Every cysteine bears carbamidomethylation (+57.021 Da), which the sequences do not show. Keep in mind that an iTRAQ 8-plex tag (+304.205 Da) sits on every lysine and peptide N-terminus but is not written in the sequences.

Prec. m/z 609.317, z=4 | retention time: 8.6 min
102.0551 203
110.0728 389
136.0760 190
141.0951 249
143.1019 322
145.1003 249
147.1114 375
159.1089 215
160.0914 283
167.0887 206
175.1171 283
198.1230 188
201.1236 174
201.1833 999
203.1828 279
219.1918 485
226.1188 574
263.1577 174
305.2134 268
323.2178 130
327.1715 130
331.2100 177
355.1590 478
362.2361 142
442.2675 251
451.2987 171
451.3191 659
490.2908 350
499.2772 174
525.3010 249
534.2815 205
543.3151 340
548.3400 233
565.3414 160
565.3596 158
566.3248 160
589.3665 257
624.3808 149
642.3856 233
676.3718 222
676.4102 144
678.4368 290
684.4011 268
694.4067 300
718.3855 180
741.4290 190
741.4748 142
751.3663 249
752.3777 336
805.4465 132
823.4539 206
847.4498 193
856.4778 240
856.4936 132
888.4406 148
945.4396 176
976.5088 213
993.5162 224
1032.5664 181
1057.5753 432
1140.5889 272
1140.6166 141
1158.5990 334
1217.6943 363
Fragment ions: 451.3191 -> y1 +K, 565.3596 -> y2 +N, 694.4067 -> y3 +E, 823.4539 -> y4 +E, 442.2675 -> b1 +H, 543.3151 -> b2 +T, 642.3856 -> b3 +V, 856.4778 -> b5 +VN(deam), 1057.5753 -> b7 +SN, 1158.5990 -> b8 +T, 548.3400 -> y2-NH3, 805.4465 -> y4-H2O, 888.4406 -> y13-NH3 2+, 525.3010 -> b2-H2O, 263.1577 -> b2-H2O 2+, 624.3808 -> b3-H2O, 1140.5889 -> b8-H2O, 355.1590 -> int(PQE), 102.0551 -> imm E, 110.0728 -> imm H, 305.2134 -> whole tag
First choice: HTVVN(deam)SNTPQEVEENK
How sure: 0.85
Alternative assignments: HTVVNSN(deam)TPQEVEENK, 0.15
Chemical formula: C89[13C]14H168N28[15N]2O37 | Bonds covered: 10 of 15 | Order taken from the database: V4-N5, S6-N7, P9-V12

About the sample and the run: The sample was obtained from Arachis hypogaea. Recorded for this sample: run type: fraction series; material: shell; extract: high-pH reversed-phase peptide fraction; itraq channels: mixed treatment conditions. Proteolysis was carried out with trypsin. Which instrument? TripleTOF 5600.